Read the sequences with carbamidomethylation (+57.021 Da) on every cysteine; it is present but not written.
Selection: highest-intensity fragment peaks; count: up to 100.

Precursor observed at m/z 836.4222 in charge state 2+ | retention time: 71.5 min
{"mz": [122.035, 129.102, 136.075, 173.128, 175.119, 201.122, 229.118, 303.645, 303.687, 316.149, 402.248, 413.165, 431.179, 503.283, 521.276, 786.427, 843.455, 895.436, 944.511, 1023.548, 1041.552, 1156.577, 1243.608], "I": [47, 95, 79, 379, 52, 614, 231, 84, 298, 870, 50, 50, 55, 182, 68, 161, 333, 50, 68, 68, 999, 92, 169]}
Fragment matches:
  503.283 y4+
  786.427 y7+ +PSV
  843.455 y8+ +G
  944.511 y9+ +T
  1041.552 y10+ +P
  521.276 y10++
  1156.577 y11+ +D
  1243.608 y12+ +S
  201.122 b2+ +SL
  316.149 b3+ +D
  129.102 y1-H2O+
  1023.548 y10-H2O+
  173.128 a2+
  229.118 LD internal
Ranking: {"SLDLSDPTGPSVLQDK": 0.99}
Formula: C71H118N18O28 | Precursor mass error: -3.9 ppm | Bonds covered: 9 of 15 | From protein: NAD(P)H-dependent oxidoreductase (IGS65_008285, A0AAX1K1U3) | Species: Streptococcus mutans | Precursor neutral mass: 1670.830 Da | Order taken from the database: S1-L2, P10-V12, L13-K16

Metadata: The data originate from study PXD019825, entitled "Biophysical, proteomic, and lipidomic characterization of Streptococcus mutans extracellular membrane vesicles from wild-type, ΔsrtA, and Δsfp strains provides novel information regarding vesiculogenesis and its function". organism=Streptococcus mutans serotype C. The protein sample was treated with trypsin for digestion. Measurements were performed with Q Exactive HF as the instrument.